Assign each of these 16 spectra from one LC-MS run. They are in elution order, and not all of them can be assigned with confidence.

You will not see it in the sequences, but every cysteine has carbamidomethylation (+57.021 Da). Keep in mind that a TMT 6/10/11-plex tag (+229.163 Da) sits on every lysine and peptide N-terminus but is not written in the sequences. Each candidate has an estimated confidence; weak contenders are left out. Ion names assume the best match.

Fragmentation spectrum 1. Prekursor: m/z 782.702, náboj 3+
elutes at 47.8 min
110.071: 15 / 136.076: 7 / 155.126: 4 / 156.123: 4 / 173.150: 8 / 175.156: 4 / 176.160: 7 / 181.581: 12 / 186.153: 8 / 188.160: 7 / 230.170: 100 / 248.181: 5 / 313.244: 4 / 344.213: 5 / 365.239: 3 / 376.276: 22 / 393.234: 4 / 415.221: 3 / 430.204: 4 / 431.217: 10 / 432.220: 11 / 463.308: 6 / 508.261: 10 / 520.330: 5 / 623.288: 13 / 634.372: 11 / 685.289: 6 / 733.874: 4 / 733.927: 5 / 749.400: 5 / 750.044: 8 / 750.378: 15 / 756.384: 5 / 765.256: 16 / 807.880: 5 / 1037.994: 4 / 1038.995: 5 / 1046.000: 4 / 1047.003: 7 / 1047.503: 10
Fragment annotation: y1 +K = 376.276, y2 +S = 463.308, y3 +G = 520.330, y4 +N = 634.372, y5 +D = 749.400, b1 +Y = 393.234, b2 +D = 508.261, b3 +D = 623.288, a1 = 365.239, immonium Y = 136.076, cleaved tag = 230.170
Hits:
1. YDDNGS[+79.9663]KYDDNGSK picked at isotope +1 (confidence 0.55)
2. YDDNGSKY[+79.9663]DDNGSK picked at isotope +1 (confidence 0.40)
These differ only in where the modification sits.

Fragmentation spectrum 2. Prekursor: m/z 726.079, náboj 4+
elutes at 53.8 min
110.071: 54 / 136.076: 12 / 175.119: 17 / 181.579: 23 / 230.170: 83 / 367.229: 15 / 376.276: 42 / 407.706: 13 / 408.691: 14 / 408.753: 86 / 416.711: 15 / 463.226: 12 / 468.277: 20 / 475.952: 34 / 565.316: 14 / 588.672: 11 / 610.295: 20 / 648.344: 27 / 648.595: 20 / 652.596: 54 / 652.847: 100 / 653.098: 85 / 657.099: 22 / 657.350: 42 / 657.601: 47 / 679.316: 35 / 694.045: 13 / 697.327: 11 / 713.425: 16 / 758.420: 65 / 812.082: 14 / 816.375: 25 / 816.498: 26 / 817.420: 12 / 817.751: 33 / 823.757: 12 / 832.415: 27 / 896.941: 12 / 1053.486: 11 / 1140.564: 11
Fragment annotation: y1 +R = 175.119, y4 +NSS = 463.226, y5 +F = 610.295, b3 +KND = 816.498, b3 2+ = 408.753, b6 2+ +HKD = 713.425, b6 3+ = 475.952, y6-H3PO4 = 679.316, y7-H3PO4 = 816.375, y7-H3PO4 2+ = 408.691, b4-H2O 2+ = 468.277, immonium H = 110.071, cleaved tag = 230.170
Hits:
1. KNDHKDES[+79.9663]S[+79.9663]VHS[+79.9663]FNSSR (confidence 0.85)
Explained intensity: 37%
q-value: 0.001

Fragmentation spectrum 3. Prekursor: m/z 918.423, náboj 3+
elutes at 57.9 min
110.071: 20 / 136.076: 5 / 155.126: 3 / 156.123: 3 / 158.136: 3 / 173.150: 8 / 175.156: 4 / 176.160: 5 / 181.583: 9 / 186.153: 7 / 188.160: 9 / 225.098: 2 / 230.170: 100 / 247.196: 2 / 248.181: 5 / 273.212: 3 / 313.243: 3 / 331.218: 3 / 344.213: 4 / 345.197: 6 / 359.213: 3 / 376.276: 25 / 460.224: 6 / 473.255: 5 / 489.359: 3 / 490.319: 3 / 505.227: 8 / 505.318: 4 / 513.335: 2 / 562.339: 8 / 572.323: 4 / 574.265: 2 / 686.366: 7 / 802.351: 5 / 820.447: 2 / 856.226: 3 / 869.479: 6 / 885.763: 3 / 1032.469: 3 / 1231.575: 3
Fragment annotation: y1 +K = 376.276, y2 +E = 505.318, y3 +G = 562.339, b1 +D = 345.197, b2 +D = 460.224, b3 +N = 574.265, b5 +NN = 802.351, b7 +VM = 1032.469, cleaved tag = 230.170
Hits:
1. DDNNNVMGDKSS[+79.9663]CVDGEK picked at isotope +2 (confidence 0.50)
2. DDNNNVMGDKS[+79.9663]SCVDGEK picked at isotope +2 (confidence 0.35)
These differ only in where the modification sits.

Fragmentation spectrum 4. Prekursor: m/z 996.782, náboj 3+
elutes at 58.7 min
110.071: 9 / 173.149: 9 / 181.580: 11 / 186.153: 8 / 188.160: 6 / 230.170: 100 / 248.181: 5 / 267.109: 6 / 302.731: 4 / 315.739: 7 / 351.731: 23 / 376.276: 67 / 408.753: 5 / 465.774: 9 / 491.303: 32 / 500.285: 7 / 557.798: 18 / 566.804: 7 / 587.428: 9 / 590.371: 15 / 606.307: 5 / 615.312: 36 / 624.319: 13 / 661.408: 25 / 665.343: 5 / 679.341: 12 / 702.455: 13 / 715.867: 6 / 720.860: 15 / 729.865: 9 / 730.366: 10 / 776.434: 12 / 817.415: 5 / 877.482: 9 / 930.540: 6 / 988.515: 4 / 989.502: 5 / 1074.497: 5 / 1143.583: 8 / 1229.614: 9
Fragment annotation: y1 +K = 376.276, y2 +D = 491.303, y3 +V = 590.371, y4 +A = 661.408, y5 +D = 776.434, y6 +T = 877.482, b1 +K = 587.428, b2 +D = 702.455, b2 2+ = 351.731, b3 2+ +N = 408.753, b4 +N = 930.540, b4 2+ = 465.774, y7-NH3 = 988.515, b5-H3PO4 2+ = 500.285, b6-H3PO4 2+ = 557.798, b7-H3PO4 = 1229.614, b7-H3PO4 2+ = 615.312, b8-H3PO4 2+ = 679.341, b9-H3PO4 2+ = 729.865, cleaved tag = 230.170, b9-H3PO4 2+ iso1 = 730.366
Hits:
1. KDNNS[+79.9663]DDQTVCS[+79.9663]QTDAVDK picked at isotope +1 (confidence 0.90)
2. KDNNS[+79.9663]DDQT[+79.9663]VCSQTDAVDK picked at isotope +1 (confidence 0.05)
These differ only in where the modification sits.
Explained intensity: 76%

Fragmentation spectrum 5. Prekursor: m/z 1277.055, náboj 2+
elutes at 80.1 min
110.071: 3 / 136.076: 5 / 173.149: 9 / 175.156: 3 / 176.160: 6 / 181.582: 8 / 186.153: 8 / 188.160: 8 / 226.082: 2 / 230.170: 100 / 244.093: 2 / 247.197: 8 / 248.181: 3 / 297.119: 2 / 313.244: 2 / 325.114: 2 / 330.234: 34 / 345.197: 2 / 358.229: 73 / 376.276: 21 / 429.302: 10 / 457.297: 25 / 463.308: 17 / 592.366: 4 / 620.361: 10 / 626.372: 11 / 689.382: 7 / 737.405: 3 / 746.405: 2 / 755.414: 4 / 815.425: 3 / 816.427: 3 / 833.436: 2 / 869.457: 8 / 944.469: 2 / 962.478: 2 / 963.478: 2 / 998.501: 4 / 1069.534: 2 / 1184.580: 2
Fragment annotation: y1 +K = 376.276, y2 +S = 463.308, y3 +Y = 626.372, y4 +E = 755.414, y5 +N = 869.457, y6 +E = 998.501, y7 +A = 1069.534, b1 +Q = 358.229, b2 +V = 457.297, b3 +Y = 620.361, y4-H2O = 737.405, b4-H3PO4 = 689.382, b5-H3PO4 = 746.405, b6-H3PO4 = 833.436, b7-H3PO4 = 962.478, a1 = 330.234, a2 = 429.302, a3 = 592.366, internal EN-H2O = 226.082, internal EN = 244.093, immonium Y = 136.076, cleaved tag = 230.170, b7-H3PO4 iso1 = 963.478
Hits:
1. QVYS[+79.9663]GSET[+79.9663]QNAENEYSK picked at isotope +1 (confidence 0.85)
2. QVYSGS[+79.9663]ET[+79.9663]QNAENEYSK picked at isotope +1 (confidence 0.15)
These differ only in where the modification sits.
Explained intensity: 83%

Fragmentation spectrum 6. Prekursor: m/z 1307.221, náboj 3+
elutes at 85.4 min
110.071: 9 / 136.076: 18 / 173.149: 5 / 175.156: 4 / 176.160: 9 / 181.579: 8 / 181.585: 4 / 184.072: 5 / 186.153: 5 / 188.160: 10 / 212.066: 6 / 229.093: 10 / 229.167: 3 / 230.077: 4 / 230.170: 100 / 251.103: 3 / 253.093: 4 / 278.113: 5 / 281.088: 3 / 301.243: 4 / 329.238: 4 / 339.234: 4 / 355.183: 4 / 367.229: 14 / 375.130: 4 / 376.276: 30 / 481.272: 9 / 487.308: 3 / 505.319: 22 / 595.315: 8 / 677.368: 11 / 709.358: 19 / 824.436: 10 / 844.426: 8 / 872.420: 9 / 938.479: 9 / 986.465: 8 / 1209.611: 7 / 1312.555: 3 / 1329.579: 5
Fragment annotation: y1 +K = 376.276, y2 +E = 505.319, y4 +GD = 677.368, y5 +F = 824.436, y6 +N = 938.479, b1 +H = 367.229, b2 +N = 481.272, b3 +N = 595.315, b4 +N = 709.358, b4 2+ = 355.183, b5 +Y = 872.420, b6 +N = 986.465, b9 +NND = 1329.579, y2-H2O = 487.308, b9-NH3 = 1312.555, a1 = 339.234, a5 = 844.426, internal NN = 229.093, internal ND = 230.077, internal NY = 278.113, immonium H = 110.071, immonium Y = 136.076, cleaved tag = 230.170
Hits:
1. HNNNYNNNDYNNICSS[+79.9663]NNYDNINFGDEK picked at isotope +1 (confidence 0.30)
2. HNNNYNNNDYNNICS[+79.9663]SNNYDNINFGDEK picked at isotope +1 (confidence 0.30)
3. HNNNYNNNDYNNICSSNNY[+79.9663]DNINFGDEK picked at isotope +1 (confidence 0.20)
4. HNNNYNNNDY[+79.9663]NNICSSNNYDNINFGDEK picked at isotope +1 (confidence 0.10)
These differ only in where the modification sits.

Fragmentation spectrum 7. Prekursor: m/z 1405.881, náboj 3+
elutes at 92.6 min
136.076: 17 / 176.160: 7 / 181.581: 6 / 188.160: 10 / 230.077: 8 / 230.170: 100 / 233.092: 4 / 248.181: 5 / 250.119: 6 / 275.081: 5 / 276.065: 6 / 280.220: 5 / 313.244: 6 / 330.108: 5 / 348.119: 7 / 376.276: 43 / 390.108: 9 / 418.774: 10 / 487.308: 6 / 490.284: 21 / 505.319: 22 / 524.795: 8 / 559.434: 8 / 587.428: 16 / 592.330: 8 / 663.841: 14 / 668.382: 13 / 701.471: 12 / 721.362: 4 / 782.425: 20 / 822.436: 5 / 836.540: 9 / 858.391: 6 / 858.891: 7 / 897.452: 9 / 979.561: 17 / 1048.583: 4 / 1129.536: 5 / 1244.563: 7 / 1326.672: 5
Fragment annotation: y1 +K = 376.276, y2 +E = 505.319, y3 +Y = 668.382, y4 +N = 782.425, y5 +D = 897.452, b1 +K = 587.428, b2 +N = 701.471, b4 +YD = 979.561, b4 2+ = 490.284, y2-H2O = 487.308, y8-H3PO4 = 1244.563, b5-H3PO4 = 1048.583, b5-NH3 = 1129.536, b5-H3PO4 2+ = 524.795, b7-H3PO4 = 1326.672, b7-H3PO4 2+ = 663.841, b10-H3PO4 2+ = 858.391, a1 = 559.434, a3 = 836.540, internal DN = 230.077, internal NC = 275.081, internal CD = 276.065, internal DNC = 390.108, immonium Y = 136.076, cleaved tag = 230.170, b10-H3PO4 2+ iso1 = 858.891
Hits:
1. KNYDS[+79.9663]YDNCDNYDNCDNYDS[+79.9663]YDNYEK picked at isotope +2 (confidence 0.90)
Explained intensity: 82%

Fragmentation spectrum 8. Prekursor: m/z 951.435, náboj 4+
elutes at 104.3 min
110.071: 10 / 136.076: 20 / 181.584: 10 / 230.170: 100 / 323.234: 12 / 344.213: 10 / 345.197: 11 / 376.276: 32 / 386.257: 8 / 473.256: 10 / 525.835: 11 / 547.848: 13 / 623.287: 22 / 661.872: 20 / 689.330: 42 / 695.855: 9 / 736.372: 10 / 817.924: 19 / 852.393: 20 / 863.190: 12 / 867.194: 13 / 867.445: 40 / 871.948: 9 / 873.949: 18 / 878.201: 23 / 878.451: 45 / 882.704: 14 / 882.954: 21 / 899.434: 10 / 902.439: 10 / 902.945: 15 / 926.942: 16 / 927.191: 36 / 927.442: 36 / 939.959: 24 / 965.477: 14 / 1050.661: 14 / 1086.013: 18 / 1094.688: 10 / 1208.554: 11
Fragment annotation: y1 +K = 376.276, y9 2+ = 695.855, b1 +D = 345.197, b3 +YD = 623.287, b4 +L = 736.372, b5 +Y = 899.434, immonium Y = 136.076, cleaved tag = 230.170
Hits:
1. DYDLYFLDRNNQDIS[+79.9663]DDENIRDEEEK picked at isotope +1 (confidence 0.40)
2. DYDLY[+79.9663]FLDRNNQDISDDENIRDEEEK picked at isotope +1 (confidence 0.20)
These differ only in where the modification sits.

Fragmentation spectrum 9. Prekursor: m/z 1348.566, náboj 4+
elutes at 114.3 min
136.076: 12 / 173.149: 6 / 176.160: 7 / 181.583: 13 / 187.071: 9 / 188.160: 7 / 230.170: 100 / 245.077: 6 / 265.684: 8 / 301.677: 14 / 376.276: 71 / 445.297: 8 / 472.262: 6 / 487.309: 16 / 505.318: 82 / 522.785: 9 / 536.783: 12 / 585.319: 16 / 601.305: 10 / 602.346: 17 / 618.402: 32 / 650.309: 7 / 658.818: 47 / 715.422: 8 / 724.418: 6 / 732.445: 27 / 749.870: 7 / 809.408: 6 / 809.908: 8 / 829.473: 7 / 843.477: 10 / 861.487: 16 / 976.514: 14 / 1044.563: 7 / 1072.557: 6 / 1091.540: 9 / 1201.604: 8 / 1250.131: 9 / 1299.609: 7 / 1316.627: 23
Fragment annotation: y1 +K = 376.276, y2 +E = 505.318, y3 +I = 618.402, y4 +N = 732.445, y5 +E = 861.487, y6 +D = 976.514, y7 +D = 1091.540, b3 +TRD = 602.346, b3 2+ = 301.677, b5 +IN = 829.473, b6 2+ +N = 472.262, b7 +E = 1072.557, b7 2+ = 536.783, b8 +E = 1201.604, b8 2+ = 601.305, b9 +D = 1316.627, b9 2+ = 658.818, y2-H2O = 487.309, y5-H2O = 843.477, b3-NH3 = 585.319, b9-NH3 = 1299.609, b9-NH3 2+ = 650.309, b11-H3PO4 2+ = 749.870, a7 = 1044.563, internal EG = 187.071, internal ED = 245.077, internal KIDE = 715.422, immonium Y = 136.076, cleaved tag = 230.170
Hits:
1. TRDINNEEDIS[+79.9663]FES[+79.9663]S[+79.9663]KIDEAEGEEYGEDGDNNDDENIEK (confidence 0.40)
2. TRDINNEEDIS[+79.9663]FES[+79.9663]SKIDEAEGEEY[+79.9663]GEDGDNNDDENIEK (confidence 0.20)
3. TRDINNEEDIS[+79.9663]FESS[+79.9663]KIDEAEGEEY[+79.9663]GEDGDNNDDENIEK (confidence 0.20)
These differ only in where the modification sits.

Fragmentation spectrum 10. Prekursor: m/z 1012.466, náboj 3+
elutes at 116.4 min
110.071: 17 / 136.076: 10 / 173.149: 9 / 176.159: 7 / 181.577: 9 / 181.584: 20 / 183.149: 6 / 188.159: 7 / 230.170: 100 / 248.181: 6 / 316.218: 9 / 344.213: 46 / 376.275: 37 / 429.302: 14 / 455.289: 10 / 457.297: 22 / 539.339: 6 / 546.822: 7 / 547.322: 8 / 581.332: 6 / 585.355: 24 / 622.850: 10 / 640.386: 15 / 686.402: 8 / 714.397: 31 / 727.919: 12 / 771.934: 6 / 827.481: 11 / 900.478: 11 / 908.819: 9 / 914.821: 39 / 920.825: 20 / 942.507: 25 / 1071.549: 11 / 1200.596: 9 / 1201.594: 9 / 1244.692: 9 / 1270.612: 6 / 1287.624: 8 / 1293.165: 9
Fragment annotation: y1 +K = 376.275, y2 +Y = 539.339, y3 +T = 640.386, y5 2+ +LR = 455.289, b1 +N = 344.213, b2 +I = 457.297, b3 +Q = 585.355, b4 +E = 714.397, b5 +I = 827.481, b6 +D = 942.507, b7 +E = 1071.549, b8 +E = 1200.596, b9 +S = 1287.624, y7-H3PO4 2+ = 546.822, a1 = 316.218, a2 = 429.302, a4 = 686.402, immonium Y = 136.076, cleaved tag = 230.170, y7-H3PO4 2+ iso1 = 547.322, b8 iso1 = 1201.594
Hits:
1. NIQEIDEESPLT[+79.9663]S[+79.9663]NS[+79.9663]LRTYK (confidence 0.75)
2. NIQEIDEES[+79.9663]PLTS[+79.9663]NS[+79.9663]LRTYK (confidence 0.10)
3. NIQEIDEES[+79.9663]PLT[+79.9663]SNS[+79.9663]LRTYK (confidence 0.05)
These differ only in where the modification sits.

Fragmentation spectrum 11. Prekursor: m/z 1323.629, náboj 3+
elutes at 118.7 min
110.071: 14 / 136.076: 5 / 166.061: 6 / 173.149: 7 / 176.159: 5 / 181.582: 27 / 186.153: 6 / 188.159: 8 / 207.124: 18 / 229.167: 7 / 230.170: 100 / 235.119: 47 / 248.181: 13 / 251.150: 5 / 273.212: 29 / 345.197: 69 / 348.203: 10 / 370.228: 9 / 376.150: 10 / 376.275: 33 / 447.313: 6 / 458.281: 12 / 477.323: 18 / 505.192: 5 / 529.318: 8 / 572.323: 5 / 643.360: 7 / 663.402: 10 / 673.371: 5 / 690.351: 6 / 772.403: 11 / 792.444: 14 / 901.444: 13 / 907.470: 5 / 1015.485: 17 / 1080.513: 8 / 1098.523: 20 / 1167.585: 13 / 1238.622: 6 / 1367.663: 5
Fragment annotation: y1 +K = 376.275, y2 +T = 477.323, y3 +W = 663.402, y4 +E = 792.444, y5 +D = 907.470, y7 +PY = 1167.585, y8 +A = 1238.622, y9 +E = 1367.663, b1 +N[+0.9840] = 345.197, b2 +L = 458.281, b3 +A = 529.318, b4 +N = 643.360, b5 +E = 772.403, b6 +E = 901.444, b7 +N = 1015.485, b8-H3PO4 = 1098.523, internal PH-CO = 207.124, internal PH = 235.119, internal HL = 251.150, internal PHL = 348.203, internal PYD = 376.150, internal PYDE = 505.192, immonium H = 110.071, immonium Y = 136.076, cleaved tag = 230.170
Hits:
1. N[+0.9840]LANEENT[+79.9663]PTAPHLIENQYAAEAPYDEWTK (confidence 0.90)
Explained intensity: 76%

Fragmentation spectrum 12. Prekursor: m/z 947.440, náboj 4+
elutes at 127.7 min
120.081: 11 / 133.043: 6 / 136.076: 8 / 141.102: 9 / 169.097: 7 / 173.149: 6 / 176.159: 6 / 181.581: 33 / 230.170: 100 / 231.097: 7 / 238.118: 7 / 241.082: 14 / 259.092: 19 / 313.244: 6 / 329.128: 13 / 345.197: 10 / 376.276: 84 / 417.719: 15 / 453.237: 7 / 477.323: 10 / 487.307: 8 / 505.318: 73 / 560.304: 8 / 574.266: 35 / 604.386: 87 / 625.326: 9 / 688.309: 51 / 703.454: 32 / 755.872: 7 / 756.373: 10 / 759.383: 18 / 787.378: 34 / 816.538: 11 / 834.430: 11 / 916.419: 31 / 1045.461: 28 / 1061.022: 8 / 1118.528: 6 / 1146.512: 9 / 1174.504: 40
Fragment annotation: y1 +K = 376.276, y2 +E = 505.318, y3 +V = 604.386, y4 +V = 703.454, y5 +L = 816.538, b1 +D = 345.197, b3 +ND = 574.266, b4 +N = 688.309, b5 +V = 787.378, b6 +E = 916.419, b7 +E = 1045.461, b8 +E = 1174.504, y2-H2O = 487.307, a5 = 759.383, a8 = 1146.512, internal PA-CO = 141.102, internal PA = 169.097, internal EE-CO = 231.097, internal EE-H2O = 241.082, internal EE = 259.092, internal PAC = 329.128, immonium F = 120.081, immonium C(cam) = 133.043, cleaved tag = 230.170
Hits:
1. DNDNVEEEPACFLKDT[+79.9663]T[+79.9663]DEELVVEK picked at isotope +1 (confidence 0.99)
Explained intensity: 83%
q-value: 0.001

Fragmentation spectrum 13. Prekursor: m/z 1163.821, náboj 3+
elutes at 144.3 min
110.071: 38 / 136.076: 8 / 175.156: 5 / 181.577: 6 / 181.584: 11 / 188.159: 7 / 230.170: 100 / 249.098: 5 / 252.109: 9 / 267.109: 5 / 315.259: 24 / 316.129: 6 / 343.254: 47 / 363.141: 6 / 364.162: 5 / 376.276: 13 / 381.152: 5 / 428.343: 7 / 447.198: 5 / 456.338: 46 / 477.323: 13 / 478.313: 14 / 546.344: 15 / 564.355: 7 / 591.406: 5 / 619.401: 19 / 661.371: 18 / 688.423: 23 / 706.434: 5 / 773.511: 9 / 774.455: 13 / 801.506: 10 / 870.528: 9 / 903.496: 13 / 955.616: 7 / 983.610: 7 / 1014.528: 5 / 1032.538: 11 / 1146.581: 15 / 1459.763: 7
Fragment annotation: y2 +KT = 477.323, b1 +L = 343.254, b2 +L = 456.338, b3 +Y = 619.401, b4 +S = 706.434, y3-H3PO4 = 546.344, y4-H3PO4 = 661.371, y5-H3PO4 = 774.455, y6-H3PO4 = 903.496, y7-H3PO4 = 1032.538, y8-H3PO4 = 1146.581, b4-H2O = 688.423, b5-H2O = 801.506, a1 = 315.259, a2 = 428.343, a3 = 591.406, internal EH-H2O = 249.098, internal HN = 252.109, internal EH = 267.109, internal EHN-H2O = 363.141, internal PEH = 364.162, internal EHN = 381.152, immonium H = 110.071, immonium Y = 136.076, cleaved tag = 230.170
Hits:
1. LLYSIS[+79.9663]LES[+79.9663]Y[+79.9663]DEPEHNEELDS[+79.9663]KT (confidence 0.50)
2. LLYS[+79.9663]IS[+79.9663]LES[+79.9663]YDEPEHNEELDS[+79.9663]KT (confidence 0.15)
3. LLYS[+79.9663]ISLES[+79.9663]Y[+79.9663]DEPEHNEELDS[+79.9663]KT (confidence 0.10)
4. LLYS[+79.9663]IS[+79.9663]LESY[+79.9663]DEPEHNEELDS[+79.9663]KT (confidence 0.10)
These differ only in where the modification sits.

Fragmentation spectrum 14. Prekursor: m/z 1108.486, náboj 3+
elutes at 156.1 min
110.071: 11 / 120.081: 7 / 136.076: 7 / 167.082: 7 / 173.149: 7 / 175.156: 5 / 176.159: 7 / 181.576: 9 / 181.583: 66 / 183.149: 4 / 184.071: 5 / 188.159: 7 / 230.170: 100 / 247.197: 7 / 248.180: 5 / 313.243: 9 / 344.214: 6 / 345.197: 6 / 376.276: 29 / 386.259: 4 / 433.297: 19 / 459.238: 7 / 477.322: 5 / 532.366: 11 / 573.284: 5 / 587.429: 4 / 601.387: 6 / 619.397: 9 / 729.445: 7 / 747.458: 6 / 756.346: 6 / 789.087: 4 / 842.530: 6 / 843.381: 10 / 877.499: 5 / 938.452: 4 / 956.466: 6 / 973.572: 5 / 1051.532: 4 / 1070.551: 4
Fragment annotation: y1 +K = 376.276, y2 +G = 433.297, y3 +V = 532.366, b1 +D = 345.197, b2 +N = 459.238, b3 +N = 573.284, y4-H3PO4 = 601.387, y5-H3PO4 = 729.445, y6-H3PO4 = 842.530, b5-H3PO4 = 756.346, b6-H3PO4 = 843.381, b7-H3PO4 = 956.466, cleaved tag = 230.170
Hits:
1. DNNS[+79.9663]NSIIANS[+79.9663]QINS[+79.9663]NDILQS[+79.9663]VGK (confidence 0.40)
2. DNNSNS[+79.9663]IIANS[+79.9663]QINS[+79.9663]NDILQS[+79.9663]VGK (confidence 0.35)
These differ only in where the modification sits.

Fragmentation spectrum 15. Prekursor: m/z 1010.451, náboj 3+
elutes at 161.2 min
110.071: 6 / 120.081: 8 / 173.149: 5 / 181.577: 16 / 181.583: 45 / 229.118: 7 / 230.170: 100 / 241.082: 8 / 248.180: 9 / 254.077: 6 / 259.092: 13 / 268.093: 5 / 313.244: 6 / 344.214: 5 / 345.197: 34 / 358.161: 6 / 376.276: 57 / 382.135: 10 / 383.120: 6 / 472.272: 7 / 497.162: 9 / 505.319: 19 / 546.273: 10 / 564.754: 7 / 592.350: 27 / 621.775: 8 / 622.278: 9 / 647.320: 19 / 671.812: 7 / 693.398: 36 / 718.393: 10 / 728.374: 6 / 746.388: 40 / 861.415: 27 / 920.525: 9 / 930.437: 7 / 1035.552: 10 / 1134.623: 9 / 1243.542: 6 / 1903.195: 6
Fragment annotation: y1 +K = 376.276, y2 +E = 505.319, y3 +S = 592.350, y4 +T = 693.398, y6 +NL = 920.525, y7 +D = 1035.552, y8 +V = 1134.623, y11 2+ +EEV = 746.388, b1 +N[+0.9840] = 345.197, internal VEE = 358.161, cleaved tag = 230.170
Hits:
1. N[+0.9840]S[+79.9663]NT[+79.9663]VDSSENVEEVVDNLTSEK picked at isotope +1 (confidence 0.40)
2. NS[+79.9663]NT[+79.9663]VDSSEN[+0.9840]VEEVVDNLTSEK picked at isotope +1 (confidence 0.15)
3. NS[+79.9663]N[+0.9840]T[+79.9663]VDSSENVEEVVDNLTSEK picked at isotope +1 (confidence 0.10)
4. NS[+79.9663]NTVDS[+79.9663]SENVEEVVDNLTSEK picked at isotope +2 (confidence 0.05)

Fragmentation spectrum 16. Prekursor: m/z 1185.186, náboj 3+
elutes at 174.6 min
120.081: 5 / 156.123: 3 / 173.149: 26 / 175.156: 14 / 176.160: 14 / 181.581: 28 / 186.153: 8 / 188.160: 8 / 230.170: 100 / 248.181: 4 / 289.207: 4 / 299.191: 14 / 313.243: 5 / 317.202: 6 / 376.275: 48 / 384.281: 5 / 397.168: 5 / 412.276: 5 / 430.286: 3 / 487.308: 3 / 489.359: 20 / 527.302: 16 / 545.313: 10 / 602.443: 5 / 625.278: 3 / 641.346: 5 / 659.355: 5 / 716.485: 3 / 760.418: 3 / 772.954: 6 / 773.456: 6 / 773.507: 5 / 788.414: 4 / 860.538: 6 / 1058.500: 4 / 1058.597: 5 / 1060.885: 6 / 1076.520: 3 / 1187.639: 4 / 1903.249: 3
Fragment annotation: y1 +K = 376.275, y2 +I = 489.359, y3 +I = 602.443, y4 +N = 716.485, y5 +G = 773.507, y6 +S = 860.538, b1 +S[+79.9663] = 397.168, b3 +LD = 625.278, y8-H3PO4 = 1058.597, y9-H3PO4 = 1187.639, y10-H3PO4 2+ = 772.954, b2-H3PO4 = 412.276, b3-H3PO4 = 527.302, b4-H3PO4 = 641.346, b5-H3PO4 = 788.414, immonium F = 120.081, cleaved tag = 230.170, y10-H3PO4 2+ iso1 = 773.456
Hits:
1. S[+79.9663]LDNFS[+79.9663]S[+79.9663]NLFDSDKES[+79.9663]ESGNIIK (confidence 0.35)
2. S[+79.9663]LDNFS[+79.9663]SNLFDS[+79.9663]DKES[+79.9663]ESGNIIK (confidence 0.30)
3. S[+79.9663]LDNFSS[+79.9663]NLFDS[+79.9663]DKES[+79.9663]ESGNIIK (confidence 0.25)
These differ only in where the modification sits.

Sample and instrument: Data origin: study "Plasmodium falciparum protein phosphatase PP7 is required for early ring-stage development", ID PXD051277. The origin of the sample is Plasmodium falciparum 3D7. The sample: strain: 3D7 DiCre PP7-HA:loxP; material: schizonts (saponin-lysed parasite pellet); medium: RPMI 1640 with Albumax II in human erythrocytes; extract: SMOAC phosphopeptide enrichment, basic reversed-phase fractionation; tmt channels: vehicle (DMSO) vs rapamycin-induced PP7 disruption, 5 each; fraction: fraction 4. Digested with trypsin. Acquisition: HCD on Orbitrap Eclipse.